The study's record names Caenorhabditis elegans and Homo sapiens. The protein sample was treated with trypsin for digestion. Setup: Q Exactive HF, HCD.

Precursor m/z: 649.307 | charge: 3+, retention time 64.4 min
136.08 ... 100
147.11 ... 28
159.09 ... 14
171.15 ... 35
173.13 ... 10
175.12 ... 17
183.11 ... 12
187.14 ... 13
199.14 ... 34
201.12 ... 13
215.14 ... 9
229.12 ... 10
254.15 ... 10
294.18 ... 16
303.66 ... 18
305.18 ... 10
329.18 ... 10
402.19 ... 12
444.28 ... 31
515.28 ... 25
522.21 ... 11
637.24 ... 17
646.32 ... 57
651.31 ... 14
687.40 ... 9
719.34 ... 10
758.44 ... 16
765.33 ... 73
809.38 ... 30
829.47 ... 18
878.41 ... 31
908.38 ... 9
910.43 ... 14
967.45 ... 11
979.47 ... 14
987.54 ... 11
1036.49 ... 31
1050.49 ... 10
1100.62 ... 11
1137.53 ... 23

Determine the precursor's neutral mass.
The neutral mass is 1944.899 Da, from (m/z − 1.00728) × 3.

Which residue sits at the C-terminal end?
That is lysine (K).

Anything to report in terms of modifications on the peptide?
Yes. Present: carbamidomethylation on C13 and citrullination on R15.

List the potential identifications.
KGTDIMYTGTLDC(cam)WR(cit)K
Match confidence: 90%

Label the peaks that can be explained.
m/z 136.08: immonium Y
m/z 147.11: y1+
m/z 159.09: immonium W
m/z 187.14: TL-CO internal
m/z 201.12: DI-CO internal
m/z 215.14: TL internal
m/z 229.12: DI internal
m/z 402.19: b4+
m/z 515.28: b5+
m/z 646.32: b6+
m/z 765.33: y5+
m/z 809.38: b7+
m/z 878.41: y6+
m/z 910.43: b8+
m/z 967.45: b9+
m/z 979.47: y7+
m/z 1036.49: y8+
m/z 1050.49: b10-H2O+
m/z 1137.53: y9+

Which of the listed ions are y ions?
y1, y5, y6, y7, y8 and y9.